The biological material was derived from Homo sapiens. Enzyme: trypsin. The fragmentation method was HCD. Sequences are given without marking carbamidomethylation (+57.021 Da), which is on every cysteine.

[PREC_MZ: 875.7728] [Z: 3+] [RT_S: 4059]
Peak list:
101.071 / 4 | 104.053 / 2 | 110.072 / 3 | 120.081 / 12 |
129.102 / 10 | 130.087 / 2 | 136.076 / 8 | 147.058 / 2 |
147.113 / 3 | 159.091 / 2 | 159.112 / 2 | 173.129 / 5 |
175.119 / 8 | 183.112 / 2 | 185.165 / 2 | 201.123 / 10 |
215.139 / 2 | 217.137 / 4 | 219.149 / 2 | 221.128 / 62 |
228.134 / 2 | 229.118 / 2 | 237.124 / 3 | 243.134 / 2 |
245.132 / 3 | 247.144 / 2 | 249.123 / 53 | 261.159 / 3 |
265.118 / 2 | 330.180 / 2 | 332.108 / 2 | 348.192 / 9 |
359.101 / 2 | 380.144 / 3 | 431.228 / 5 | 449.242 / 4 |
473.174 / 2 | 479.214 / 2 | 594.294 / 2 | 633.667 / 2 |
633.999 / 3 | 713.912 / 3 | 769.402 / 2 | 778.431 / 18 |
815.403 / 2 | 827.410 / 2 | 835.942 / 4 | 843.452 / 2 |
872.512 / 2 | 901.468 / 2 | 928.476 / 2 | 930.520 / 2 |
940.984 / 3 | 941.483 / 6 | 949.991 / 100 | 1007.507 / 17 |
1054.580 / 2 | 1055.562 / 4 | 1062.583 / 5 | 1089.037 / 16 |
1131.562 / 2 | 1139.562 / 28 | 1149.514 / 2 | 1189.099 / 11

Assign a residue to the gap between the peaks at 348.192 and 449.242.
Taking the difference yields 101.050, in agreement with threonine (T), residue mass 101.048.

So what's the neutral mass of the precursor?
2624.297 Da [(m/z − 1.00728) × 3].

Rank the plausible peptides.
#1 TFVTYDPMDEIQIAEINSQVRR - high, 99%

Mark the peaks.
y1 at 175.119 | y7 at 872.512 | y12++ at 713.912 | y13++ at 778.431 | y14++ at 835.942 | y15++ at 901.468 | y16++ at 949.991 | y17++ at 1007.507 | y18++ at 1089.037 | y19++ at 1139.562 | y20++ at 1189.099 | b2 at 249.123 | b3 at 348.192 | b4 at 449.242 | y9-H2O at 1054.580 | y9-NH3 at 1055.562 | y16-H2O++ at 940.984 | y16-NH3++ at 941.483 | b3-H2O at 330.180 | b4-H2O at 431.228 | b5-H2O at 594.294 | a2 at 221.128 | int. VT-CO at 173.129 | int. VT-H2O at 183.112 | int. VT at 201.123 | int. EI-CO at 215.139 | int. FV-CO at 219.149 | int. IN at 228.134 | int. TY-CO at 237.124 | int. EI at 243.134 | int. FV at 247.144 | int. TY at 265.118 | int. TYD at 380.144 | int. PMDE at 473.174 | int. VTYD at 479.214 | imm Q at 101.071 | imm M at 104.053 | imm F at 120.081 | imm Y at 136.076